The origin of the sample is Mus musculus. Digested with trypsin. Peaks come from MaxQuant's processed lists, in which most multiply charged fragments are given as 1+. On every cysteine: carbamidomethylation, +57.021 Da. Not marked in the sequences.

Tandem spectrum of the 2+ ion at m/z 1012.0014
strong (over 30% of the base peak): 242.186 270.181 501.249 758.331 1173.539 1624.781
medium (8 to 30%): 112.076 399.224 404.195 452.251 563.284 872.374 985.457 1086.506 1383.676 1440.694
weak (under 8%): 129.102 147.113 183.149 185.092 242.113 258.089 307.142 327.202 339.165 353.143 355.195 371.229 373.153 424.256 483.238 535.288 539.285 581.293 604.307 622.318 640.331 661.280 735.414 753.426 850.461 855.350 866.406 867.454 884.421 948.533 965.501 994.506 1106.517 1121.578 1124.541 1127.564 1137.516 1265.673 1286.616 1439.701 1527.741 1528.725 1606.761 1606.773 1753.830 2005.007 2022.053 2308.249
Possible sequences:
  K[Formyl]LEPSGPISTINPCPPCK | probable
Monoisotopic mass: 2021.9914 Da
Error: -1.6 ppm
Neutral mass: 2021.988 Da
Residues the ladder does not order: K1-L2
Ion assignments: 1624.781 (y15); 501.249 (y4); 758.331 (y6); 242.186 (a2); 270.181 (b2); 1173.539 (y10); 872.374 (y7); 1383.676 (y12); 399.224 (b3); 1086.506 (y9); 1440.694 (y13); 985.457 (y8); 452.251 (internal-PSGPI); 404.195 (y3); 129.102 (a1); 640.331 (b6); 1753.830 (y16); 850.461 (b8); 622.318 (b6-H2O); 661.280 (y5); 483.238 (y4-H2O); 1527.741 (y14); 242.113 (internal-PSG); 539.285 (internal-PSGPIS); 855.350 (y7-NH3); 147.113 (y1); 371.229 (a3); 307.142 (y2); 339.165 (internal-PSGP); 1265.673 (b12); 1606.773 (y15-H2O); 1286.616 (y11); 185.092 (internal-PS); 355.195 (internal-SGPI); 258.089 (internal-PC)